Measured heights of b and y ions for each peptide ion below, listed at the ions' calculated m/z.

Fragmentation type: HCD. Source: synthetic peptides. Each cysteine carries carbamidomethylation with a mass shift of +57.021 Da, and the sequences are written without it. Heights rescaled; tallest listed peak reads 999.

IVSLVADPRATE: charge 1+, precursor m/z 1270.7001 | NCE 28
300.192 3 b3
413.276 3 b4
512.344 3 b5
573.299 999 y5
688.326 4 y6
698.408 4 b7
951.562 7 b9
971.516 1 y9
1022.599 2 b10
1123.647 5 b11

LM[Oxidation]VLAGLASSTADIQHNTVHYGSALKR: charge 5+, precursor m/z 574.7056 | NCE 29
175.119 290 y1
261.127 119 b2
360.195 116 b3
466.259 190 y8 2+
541.962 112 y14 3+
544.316 123 b5
566.317 300 y10 2+
580.304 245 y15 3+
601.338 531 b6
603.983 382 y16 3+
623.339 124 y11 2+
631.389 145 y6
637.666 573 y17 3+
666.677 769 y18 3+
691.868 249 y12 2+
695.687 999 y19 3+
714.422 356 b7
719.366 467 y20 3+
755.897 198 y13 2+
794.452 200 y7
812.439 155 y14 2+
869.953 114 y15 2+
870.465 97 y25 3+
905.471 155 y16 2+
931.511 101 y8

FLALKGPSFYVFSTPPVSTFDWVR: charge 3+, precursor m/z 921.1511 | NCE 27
175.119 34 y1
261.160 65 b2
332.197 59 b3
445.281 42 b4
460.267 51 y3
481.279 25 b9 2+
553.785 44 y9 2+
562.811 96 b10 2+
602.311 999 y10 2+
612.345 49 b11 2+
652.835 48 y11 2+
823.410 33 y6
910.442 59 y7
961.551 55 b9
1106.563 172 y9
1124.614 143 b10
1203.616 640 y10
1223.682 90 b11
1304.663 75 y11
1391.695 59 y12
1558.830 80 b14

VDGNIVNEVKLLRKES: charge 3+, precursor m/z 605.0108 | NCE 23
106.050 6 y1
215.103 304 b2
272.124 40 b3
386.167 60 b4
437.279 11 y7 2+
486.814 19 y8 2+
499.251 59 b5
519.289 10 y4
551.335 16 y9 2+
598.320 14 b6
608.356 115 y10 2+
632.373 8 y5
657.891 501 y11 2+
714.433 207 y12 2+
745.457 10 y6
771.454 86 y13 2+
789.970 7 b14 2+
799.965 999 y14 2+
857.478 843 y15 2+
873.552 6 y7

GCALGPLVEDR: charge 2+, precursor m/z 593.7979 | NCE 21
175.119 23 y1
218.059 207 b2
289.096 579 b3
290.146 32 y2
364.701 17 y6 2+
393.211 30 y7 2+
402.181 293 b4
419.188 125 y3
449.753 35 y8 2+
459.202 196 b5
485.272 99 y9 2+
518.257 50 y4
556.255 7 b6
565.287 34 y10 2+
631.341 11 y5
669.339 26 b7
728.394 469 y6
768.407 66 b8
785.415 999 y7
897.450 15 b9
898.499 355 y8
969.536 282 y9
1012.477 4 b10

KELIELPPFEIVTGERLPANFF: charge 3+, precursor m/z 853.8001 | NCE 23
166.086 396 y1
313.155 144 y2
427.198 75 y3
595.287 542 y5
598.832 354 b10 2+
613.356 84 b5
655.374 333 b11 2+
704.908 153 b12 2+
708.372 86 y6
726.440 316 b6
755.432 147 b13 2+
848.464 222 b15 2+
864.473 69 y7
917.480 105 y16 2+
926.514 165 b16 2+
983.056 999 b17 2+
1050.537 324 y9
1067.101 153 b19 2+
1067.614 243 b9
1124.123 584 b20 2+
1151.584 296 y10

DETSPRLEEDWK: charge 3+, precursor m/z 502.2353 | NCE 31
147.113 110 y1
245.077 248 b2
333.192 526 y2
346.124 25 b3
448.219 34 y3
488.248 18 y7 2+
536.775 283 y8 2+
577.262 35 y4
580.291 288 y9 2+
630.815 999 y10 2+
695.336 42 y11 2+
706.304 8 y5
819.388 9 y6
928.437 430 b8
1057.480 6 b9
1072.542 14 y8

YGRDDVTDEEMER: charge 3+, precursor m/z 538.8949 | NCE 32
175.119 400 y1
218.105 30 y3 2+
304.127 256 b5 2+
304.162 167 y2
353.661 25 b6 2+
404.185 150 b7 2+
435.202 659 y3
455.185 23 y7 2+
461.699 103 b8 2+
492.220 53 b4
564.245 768 y4
607.247 999 b5
693.287 668 y5
706.315 689 b6
726.307 116 y12 2+
807.363 120 b7
808.314 898 y6
909.362 315 y7
922.390 253 b8
1051.433 76 b9
1180.475 26 b10

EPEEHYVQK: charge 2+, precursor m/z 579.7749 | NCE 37
147.113 999 y1
227.103 166 b2
275.171 407 y2
337.685 105 y5 2+
374.240 302 y3
515.254 314 y8 2+
537.303 487 y4
674.362 358 y5
803.405 174 y6
884.378 168 b7
932.447 143 y7

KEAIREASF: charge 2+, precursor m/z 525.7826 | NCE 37
166.086 146 y1
253.118 78 y2
258.145 32 b2
329.182 19 b3
364.208 17 b6 2+
399.727 26 b7 2+
442.266 15 b4
443.243 29 b8 2+
598.367 16 b5
609.299 93 y5
722.383 133 y6
727.410 26 b6
793.420 844 y7
798.447 35 b7
885.479 33 b8
922.463 999 y8

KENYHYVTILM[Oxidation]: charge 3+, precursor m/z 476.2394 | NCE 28
166.053 999 y1
258.145 4 b2
279.137 183 y2
336.659 51 b5 2+
392.221 3 y3
418.190 81 b6 2+
467.725 143 b7 2+
518.248 472 b8 2+
535.251 14 b4
574.790 266 b9 2+
631.332 100 b10 2+
672.310 57 b5
835.373 22 b6
934.442 23 b7
1035.489 57 b8
1148.573 52 b9

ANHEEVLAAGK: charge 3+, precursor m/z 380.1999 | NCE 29
147.113 181 y1
173.608 30 y4 2+
204.134 613 y2
230.150 55 y5 2+
275.171 592 y3
291.119 41 b5 2+
323.146 148 b3
340.654 16 b6 2+
346.208 999 y4
452.189 224 b4
459.293 412 y5
477.256 15 y9 2+
534.278 16 y10 2+
558.361 33 y6
581.231 792 b5
680.300 510 b6
793.384 35 b7
816.446 8 y8
864.421 5 b8